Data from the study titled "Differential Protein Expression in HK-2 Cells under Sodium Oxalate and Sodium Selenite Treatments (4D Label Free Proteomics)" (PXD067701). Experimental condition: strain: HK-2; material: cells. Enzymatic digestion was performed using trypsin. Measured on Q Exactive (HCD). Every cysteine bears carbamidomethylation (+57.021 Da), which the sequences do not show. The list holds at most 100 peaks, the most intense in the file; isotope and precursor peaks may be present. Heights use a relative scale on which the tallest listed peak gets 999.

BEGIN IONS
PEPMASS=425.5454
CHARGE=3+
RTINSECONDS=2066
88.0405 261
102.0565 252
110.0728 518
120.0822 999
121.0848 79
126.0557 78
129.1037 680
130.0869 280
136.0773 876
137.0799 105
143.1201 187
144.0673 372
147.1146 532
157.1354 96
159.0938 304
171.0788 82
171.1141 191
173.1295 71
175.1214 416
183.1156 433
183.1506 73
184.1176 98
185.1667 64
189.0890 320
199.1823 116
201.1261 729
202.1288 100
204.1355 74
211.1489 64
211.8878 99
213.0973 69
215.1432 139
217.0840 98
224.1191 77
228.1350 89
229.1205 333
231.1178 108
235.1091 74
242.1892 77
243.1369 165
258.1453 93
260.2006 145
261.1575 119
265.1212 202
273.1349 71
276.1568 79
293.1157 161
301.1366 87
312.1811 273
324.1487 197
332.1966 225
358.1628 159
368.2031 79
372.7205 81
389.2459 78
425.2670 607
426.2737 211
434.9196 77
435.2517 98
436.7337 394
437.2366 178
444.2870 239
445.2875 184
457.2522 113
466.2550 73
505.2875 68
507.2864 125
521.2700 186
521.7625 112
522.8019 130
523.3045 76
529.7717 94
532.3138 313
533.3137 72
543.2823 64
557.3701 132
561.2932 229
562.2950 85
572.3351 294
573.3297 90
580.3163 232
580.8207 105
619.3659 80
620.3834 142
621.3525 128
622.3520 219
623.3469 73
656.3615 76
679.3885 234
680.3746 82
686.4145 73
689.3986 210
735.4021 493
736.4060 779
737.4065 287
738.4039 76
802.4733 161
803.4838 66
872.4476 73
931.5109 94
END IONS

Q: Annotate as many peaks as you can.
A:
| m/z | ion |
|---|---|
| 175.1214 | y1 |
| 312.1811 | y2 |
| 572.3351 | y4 |
| 735.4021 | y5 |
| 368.2031 | y5++ |
| 436.7337 | y6++ |
| 529.7717 | y7++ |
| 217.0840 | b2 |
| 88.0405 | a1 |
| 189.0890 | a2 |
| 110.0728 | immonium H |
| 120.0822 | immonium F |
| 136.0773 | immonium Y |
| 159.0938 | immonium W |
| 121.0848 | immonium F isotope |
| 137.0799 | immonium Y isotope |
| 437.2366 | y6++ isotope |

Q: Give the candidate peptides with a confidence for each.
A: DTWHYFLHR (confidence 99%)

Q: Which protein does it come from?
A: Methylsterol monooxygenase 1 (MSMO1, Q15800), residues 150 to 158.

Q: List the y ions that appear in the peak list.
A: y1, y2, y4, y5, y6 and y7.

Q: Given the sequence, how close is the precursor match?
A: Theory gives m/z 425.5404; the error is then +11.9 ppm.